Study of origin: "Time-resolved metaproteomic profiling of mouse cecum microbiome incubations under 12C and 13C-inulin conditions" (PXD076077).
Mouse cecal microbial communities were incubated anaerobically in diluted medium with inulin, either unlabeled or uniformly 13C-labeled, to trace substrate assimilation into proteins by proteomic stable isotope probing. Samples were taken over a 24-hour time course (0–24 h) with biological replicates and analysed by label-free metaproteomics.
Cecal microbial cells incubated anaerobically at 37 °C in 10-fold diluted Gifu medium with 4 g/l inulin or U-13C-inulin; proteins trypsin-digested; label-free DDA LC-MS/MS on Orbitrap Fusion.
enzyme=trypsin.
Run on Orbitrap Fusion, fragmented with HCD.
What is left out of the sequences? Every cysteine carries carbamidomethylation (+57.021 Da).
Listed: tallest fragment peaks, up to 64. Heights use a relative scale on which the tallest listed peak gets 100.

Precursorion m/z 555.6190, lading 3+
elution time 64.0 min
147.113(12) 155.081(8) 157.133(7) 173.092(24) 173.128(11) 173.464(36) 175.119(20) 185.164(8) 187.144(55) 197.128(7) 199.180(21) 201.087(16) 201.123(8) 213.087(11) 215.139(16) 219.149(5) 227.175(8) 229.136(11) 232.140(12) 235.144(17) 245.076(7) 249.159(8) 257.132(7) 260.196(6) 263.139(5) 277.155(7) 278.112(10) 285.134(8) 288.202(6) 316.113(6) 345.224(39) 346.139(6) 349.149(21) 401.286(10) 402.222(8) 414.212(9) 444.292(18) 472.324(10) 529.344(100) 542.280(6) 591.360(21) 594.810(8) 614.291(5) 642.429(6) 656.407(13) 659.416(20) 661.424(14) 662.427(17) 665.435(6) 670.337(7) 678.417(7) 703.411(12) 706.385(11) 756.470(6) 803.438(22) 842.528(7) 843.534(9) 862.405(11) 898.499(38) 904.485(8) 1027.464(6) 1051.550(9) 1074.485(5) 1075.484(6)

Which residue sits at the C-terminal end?
R, arginine.

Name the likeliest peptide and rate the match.
* AEYIHFTPDFVLGR [very high]

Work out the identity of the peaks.
a2 at 173.092, y1 at 175.119, b2 at 201.087, y2 at 232.140, y3 at 345.224, b3-H2O at 346.139, y7++ at 402.222, YIH internal at 414.212, y4 at 444.292, y5 at 591.360, y10++ at 594.810, b5 at 614.291, y6 at 706.385, y7 at 803.438, b7 at 862.405, y8 at 904.485, y9 at 1051.550, b9 at 1074.485, b9 M+1 at 1075.484

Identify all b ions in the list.
b2, b5, b7 and b9.